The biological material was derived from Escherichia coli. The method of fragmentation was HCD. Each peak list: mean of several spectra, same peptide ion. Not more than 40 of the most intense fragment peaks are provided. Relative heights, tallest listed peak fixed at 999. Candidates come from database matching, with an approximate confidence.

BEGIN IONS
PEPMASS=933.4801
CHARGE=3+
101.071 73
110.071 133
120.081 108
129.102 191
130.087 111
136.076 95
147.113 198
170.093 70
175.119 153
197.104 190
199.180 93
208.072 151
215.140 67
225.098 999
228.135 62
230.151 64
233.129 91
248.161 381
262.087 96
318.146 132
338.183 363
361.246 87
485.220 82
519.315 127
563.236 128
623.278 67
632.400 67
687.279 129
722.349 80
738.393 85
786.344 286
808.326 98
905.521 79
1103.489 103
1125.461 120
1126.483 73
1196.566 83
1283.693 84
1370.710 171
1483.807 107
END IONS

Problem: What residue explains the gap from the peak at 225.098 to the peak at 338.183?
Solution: The match is leucine or isoleucine (L/I): gap 113.085, residue mass 113.084.

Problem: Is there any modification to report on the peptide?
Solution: Yes: oxidation on M4 and a sodium ion in place of a proton on D18.

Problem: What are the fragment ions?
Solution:
- 110.07: H immonium
- 129.10: y1-H2O
- 130.09: y1-NH3
- 136.08: Y immonium
- 147.11: y1
- 197.10: a2
- 215.14: internal-IT
- 225.10: b2
- 228.14: internal-GGL
- 230.15: y2-H2O
- 248.16: y2
- 318.15: internal-PYG
- 338.18: b3
- 361.25: y3
- 485.22: b4
- 519.32: y5
- 623.28: b6-CH4SO
- 632.40: y6
- 687.28: b6
- 722.35: b7-CH4SO
- 786.34: b7
- 1103.49: b10
- 1283.69: y13
- 1370.71: y14
- 1483.81: y15

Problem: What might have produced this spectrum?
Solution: SHLM[Oxidation]SDVPYGVLLSGGLDSSIISAITK + a sodium ion in place of a proton (+21.982 Da) (site open)
Match probability: 0.99

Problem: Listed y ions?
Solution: y1, y2, y3, y5, y6, y13, y14 and y15.

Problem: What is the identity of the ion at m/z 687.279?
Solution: The ion at m/z 687.279 is b6, corresponding to the first 6 residues (SHLMSD), charge 1+.

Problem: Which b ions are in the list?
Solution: b2, b3, b4, b6, b7 and b10.

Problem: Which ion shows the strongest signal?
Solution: It is b2 at m/z 225.098: the first 2 residues (SH), charge 1+.